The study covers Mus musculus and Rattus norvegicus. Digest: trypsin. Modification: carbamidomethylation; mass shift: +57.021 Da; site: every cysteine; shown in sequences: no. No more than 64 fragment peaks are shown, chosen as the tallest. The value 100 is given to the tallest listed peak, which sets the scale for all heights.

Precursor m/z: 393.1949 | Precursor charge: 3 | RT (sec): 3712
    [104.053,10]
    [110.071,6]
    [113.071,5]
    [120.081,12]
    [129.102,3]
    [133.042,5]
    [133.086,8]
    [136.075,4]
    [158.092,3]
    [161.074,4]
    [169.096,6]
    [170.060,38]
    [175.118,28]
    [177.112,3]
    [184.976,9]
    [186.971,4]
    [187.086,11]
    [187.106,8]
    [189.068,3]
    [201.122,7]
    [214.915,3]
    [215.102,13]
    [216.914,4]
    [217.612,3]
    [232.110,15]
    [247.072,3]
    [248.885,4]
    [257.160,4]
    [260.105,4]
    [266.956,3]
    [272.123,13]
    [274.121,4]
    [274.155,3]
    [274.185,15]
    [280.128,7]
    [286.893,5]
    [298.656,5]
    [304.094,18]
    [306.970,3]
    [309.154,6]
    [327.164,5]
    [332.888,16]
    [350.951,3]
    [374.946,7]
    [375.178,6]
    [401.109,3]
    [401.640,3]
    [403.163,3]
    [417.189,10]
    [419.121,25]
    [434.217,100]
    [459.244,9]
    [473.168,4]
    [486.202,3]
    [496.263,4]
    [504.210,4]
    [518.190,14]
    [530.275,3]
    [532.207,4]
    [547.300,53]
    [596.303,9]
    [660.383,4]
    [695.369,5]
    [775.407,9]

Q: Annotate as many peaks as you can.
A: [(175.118, "y(1) +R"), (274.185, "y(2) +V"), (434.217, "y(3) +C"), (217.612, "y(3)(2+)"), (547.300, "y(4) +L"), (274.155, "y(4)(2+)"), (660.383, "y(5) +I"), (775.407, "y(6) +D"), (215.102, "b(2) +VD"), (272.123, "b(3) +G"), (403.163, "b(4) +M"), (518.190, "b(5) +D"), (158.092, "y(1)-NH3"), (257.160, "y(2)-NH3"), (417.189, "y(3)-NH3"), (530.275, "y(4)-NH3"), (187.106, "a(2)"), (161.074, "internal GM-CO"), (189.068, "internal GM"), (232.110, "internal CV-CO"), (247.072, "internal MD"), (260.105, "internal CV"), (274.121, "internal LC"), (304.094, "internal DGM"), (419.121, "internal DGMD"), (104.053, "imm. M"), (133.042, "imm. C(cam)")]

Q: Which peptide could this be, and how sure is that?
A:
1) VDGMDILCVR (very strong)

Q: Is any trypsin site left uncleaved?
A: No.